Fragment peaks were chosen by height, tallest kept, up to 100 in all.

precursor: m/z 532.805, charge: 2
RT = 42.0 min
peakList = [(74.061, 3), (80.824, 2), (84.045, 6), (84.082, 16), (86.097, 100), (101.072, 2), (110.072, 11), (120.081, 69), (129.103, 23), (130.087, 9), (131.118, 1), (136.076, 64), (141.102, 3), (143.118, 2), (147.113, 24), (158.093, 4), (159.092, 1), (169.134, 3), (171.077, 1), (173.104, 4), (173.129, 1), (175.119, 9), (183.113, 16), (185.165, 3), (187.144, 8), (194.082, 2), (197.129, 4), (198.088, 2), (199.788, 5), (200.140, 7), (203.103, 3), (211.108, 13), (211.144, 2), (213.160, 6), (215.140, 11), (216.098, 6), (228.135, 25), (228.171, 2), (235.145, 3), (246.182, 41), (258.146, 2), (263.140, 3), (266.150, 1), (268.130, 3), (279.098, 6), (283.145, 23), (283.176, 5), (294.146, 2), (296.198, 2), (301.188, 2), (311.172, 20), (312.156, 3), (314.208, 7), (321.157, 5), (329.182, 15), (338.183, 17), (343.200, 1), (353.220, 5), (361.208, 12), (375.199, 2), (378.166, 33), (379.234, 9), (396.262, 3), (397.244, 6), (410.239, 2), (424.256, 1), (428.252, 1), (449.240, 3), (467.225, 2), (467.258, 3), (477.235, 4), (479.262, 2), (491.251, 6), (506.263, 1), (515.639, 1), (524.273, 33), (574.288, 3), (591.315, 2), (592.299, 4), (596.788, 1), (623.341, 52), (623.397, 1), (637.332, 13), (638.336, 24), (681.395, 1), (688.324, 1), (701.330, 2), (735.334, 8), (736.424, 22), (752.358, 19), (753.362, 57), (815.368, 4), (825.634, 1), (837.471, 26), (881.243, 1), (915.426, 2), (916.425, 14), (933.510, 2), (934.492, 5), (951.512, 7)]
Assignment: LNTIVYDVK, probability 99%
Modifications: none; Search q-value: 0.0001
Assigned peaks:
74.061,imm(T)
84.082,imm(K-NH3)
86.097,imm(L/I)
129.103,y1-H2O
130.087,y1-NH3
136.076,imm(Y)
147.113,y1
185.165,int IV-CO
187.144,int TI-CO
197.129,int TI-H2O
198.088,int NT-H2O
200.140,a2
211.108,b2-NH3
213.160,int IV
215.140,int TI
216.098,int NT
228.135,b2
228.171,y2-H2O
235.145,int VY-CO
246.182,y2
263.140,int VY
279.098,int YD
296.198,int TIV-H2O
301.188,a3
311.172,b3-H2O
312.156,b3-NH3
314.208,int TIV
329.182,b3
343.200,y3-H2O
361.208,y3
378.166,int VYD
410.239,y7-H2O(2+)
424.256,b4-H2O
428.252,int NTIV
467.258,y8-H2O(2+)
477.235,int VYDV
491.251,int IVYD
506.263,y4-H2O
524.273,y4
623.341,y5
736.424,y6
837.471,y7
933.510,y8-H2O
934.492,y8-NH3
951.512,y8
Probable second peptide in the scan: FYDGIEYR, charge 2, m/z 531.75; its peaks: y1 175.119, y2 338.183, y3 467.225, y5 637.332, y6 752.358, y7 915.426

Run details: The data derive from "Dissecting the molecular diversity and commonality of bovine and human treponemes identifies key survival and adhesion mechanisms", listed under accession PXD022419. Recorded for this sample: organism: Treponema phagedenis; material: cell pellet. enzyme=trypsin. Note that the instrument was Q Exactive.